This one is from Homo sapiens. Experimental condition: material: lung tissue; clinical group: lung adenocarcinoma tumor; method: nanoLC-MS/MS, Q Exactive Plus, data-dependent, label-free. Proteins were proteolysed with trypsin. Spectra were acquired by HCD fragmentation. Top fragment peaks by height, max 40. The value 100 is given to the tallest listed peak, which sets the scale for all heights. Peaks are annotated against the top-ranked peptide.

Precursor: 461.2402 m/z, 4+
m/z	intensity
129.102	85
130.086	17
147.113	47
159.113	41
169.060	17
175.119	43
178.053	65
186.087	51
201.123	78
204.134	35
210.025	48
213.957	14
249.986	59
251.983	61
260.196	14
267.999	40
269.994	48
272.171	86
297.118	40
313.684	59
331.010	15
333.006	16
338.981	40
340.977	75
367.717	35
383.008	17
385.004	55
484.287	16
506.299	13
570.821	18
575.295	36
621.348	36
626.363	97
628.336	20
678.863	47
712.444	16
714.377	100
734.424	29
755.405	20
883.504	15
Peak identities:
175.119 → y1
272.171 → y2
626.363 → y5
313.684 → y5²⁺
755.405 → y6
883.504 → y7
506.299 → y8²⁺
570.821 → y9²⁺
628.336 → y10²⁺
678.863 → y11²⁺
714.377 → y12²⁺
201.123 → a2
Potential peptides: {"VEGQATDEKKEPKEPR picked at isotope +1": 0.90}
Formula: C77H129N23O29 | Matched intensity: 36% | From protein: SWI/SNF complex subunit SMARCC2 (SMARCC2, Q8TAQ2) | Location: 761-776 | Taxon: Homo sapiens